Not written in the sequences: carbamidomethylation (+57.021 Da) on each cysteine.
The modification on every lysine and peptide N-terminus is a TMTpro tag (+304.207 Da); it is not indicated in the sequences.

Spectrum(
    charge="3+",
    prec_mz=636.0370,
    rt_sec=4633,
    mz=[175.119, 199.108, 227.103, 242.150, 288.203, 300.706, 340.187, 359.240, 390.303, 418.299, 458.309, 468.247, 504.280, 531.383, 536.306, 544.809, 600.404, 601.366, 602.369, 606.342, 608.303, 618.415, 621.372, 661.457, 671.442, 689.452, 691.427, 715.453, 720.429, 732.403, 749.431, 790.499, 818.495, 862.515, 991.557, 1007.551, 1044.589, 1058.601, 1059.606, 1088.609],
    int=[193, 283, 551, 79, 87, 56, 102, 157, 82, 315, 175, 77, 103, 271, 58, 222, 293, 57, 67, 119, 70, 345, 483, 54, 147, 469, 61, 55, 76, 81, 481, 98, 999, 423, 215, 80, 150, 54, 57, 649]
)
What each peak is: 175.119 = y1 +R, 288.203 = y2 +L, 359.240 = y3 +A, 458.309 = y4 +V, 621.372 = y5 +Y, 749.431 = y6 +Q, 862.515 = y7 +L, 991.557 = y8 +E, 1088.609 = y9 +P, 544.809 = y9(2+), 418.299 = b1 +L, 531.383 = b2 +L, 618.415 = b3 +S, 689.452 = b4 +A, 818.495 = b5 +E, 1044.589 = b7 +PE, 732.403 = y6-NH3, 600.404 = b3-H2O, 671.442 = b4-H2O, 390.303 = a1, 661.457 = a4, 790.499 = a5, 199.108 = internal EP-CO, 227.103 = internal EP, 242.150 = internal LQ, 340.187 = internal PEL, 468.247 = internal PELQ, 504.280 = internal LQYV
Putative peptide: LLSAEPELQYVALR
Confidence in the match: 99%
Modified residues: only the fixed ones
Calculated monoisotopic mass: 1905.0896 Da
Matched intensity: 90%
Source protein: AP-1 complex subunit beta-1 (Ap1b1, O35643)
Protein positions: 291-304
Species: Mus musculus
Measured neutral mass: 1905.089 Da
Peptide ends: one end was not made by the enzyme
Order taken from the database: none

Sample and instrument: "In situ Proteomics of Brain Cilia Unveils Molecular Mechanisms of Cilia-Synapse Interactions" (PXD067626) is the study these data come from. Species of origin: Mus musculus. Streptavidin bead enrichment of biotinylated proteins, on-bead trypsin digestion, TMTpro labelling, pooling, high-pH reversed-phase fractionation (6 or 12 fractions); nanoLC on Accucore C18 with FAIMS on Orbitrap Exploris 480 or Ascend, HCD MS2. Proteins were cut into peptides with trypsin. Fragmentation used: HCD.